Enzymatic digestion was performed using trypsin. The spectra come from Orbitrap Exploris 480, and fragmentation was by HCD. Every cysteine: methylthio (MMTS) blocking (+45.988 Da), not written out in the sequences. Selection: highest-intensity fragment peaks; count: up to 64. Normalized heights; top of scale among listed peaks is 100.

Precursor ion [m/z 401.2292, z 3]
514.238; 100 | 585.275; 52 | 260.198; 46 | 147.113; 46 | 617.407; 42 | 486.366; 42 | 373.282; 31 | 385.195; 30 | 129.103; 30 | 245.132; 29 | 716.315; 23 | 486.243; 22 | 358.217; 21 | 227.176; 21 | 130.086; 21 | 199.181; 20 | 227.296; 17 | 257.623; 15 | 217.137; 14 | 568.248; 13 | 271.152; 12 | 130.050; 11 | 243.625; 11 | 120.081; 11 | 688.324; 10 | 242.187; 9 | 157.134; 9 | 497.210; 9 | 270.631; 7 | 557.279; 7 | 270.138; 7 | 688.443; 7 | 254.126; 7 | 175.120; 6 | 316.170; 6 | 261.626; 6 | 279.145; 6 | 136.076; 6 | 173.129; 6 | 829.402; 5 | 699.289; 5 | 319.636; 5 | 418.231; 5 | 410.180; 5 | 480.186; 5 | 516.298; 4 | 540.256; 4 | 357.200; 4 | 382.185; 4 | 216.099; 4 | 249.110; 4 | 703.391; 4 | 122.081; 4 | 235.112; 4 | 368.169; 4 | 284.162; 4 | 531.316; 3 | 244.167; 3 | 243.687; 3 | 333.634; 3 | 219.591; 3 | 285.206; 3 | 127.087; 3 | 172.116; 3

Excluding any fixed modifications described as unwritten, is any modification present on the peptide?
No, there is none to report.

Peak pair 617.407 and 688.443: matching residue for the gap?
Taking the difference yields 71.036, in agreement with alanine (A), residue mass 71.037.

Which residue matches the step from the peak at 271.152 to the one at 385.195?
The gap equals 114.043 and corresponds to asparagine (N), which has a residue mass of 114.043.

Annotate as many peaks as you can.
mz,ion
147.113,y1
260.198,y2
373.282,y3
486.366,y4
243.687,y4++
617.407,y5
688.443,y6
271.152,b2
385.195,b3
514.238,b4
257.623,b4++
585.275,b5
716.315,b6
829.402,b7
129.103,y1-H2O
130.086,y1-NH3
242.187,y2-H2O
254.126,b2-NH3
368.169,b3-NH3
497.210,b4-NH3
249.110,b4-NH3++
568.248,b5-NH3
699.289,b6-NH3
357.200,a3
486.243,a4
557.279,a5
688.324,a6
199.181,internal LL-CO
217.137,internal ML-CO
227.176,internal LL
245.132,internal ML
316.170,internal AML
358.217,internal MLL

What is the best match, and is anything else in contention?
{"NRNEAMLLLK": "99%"}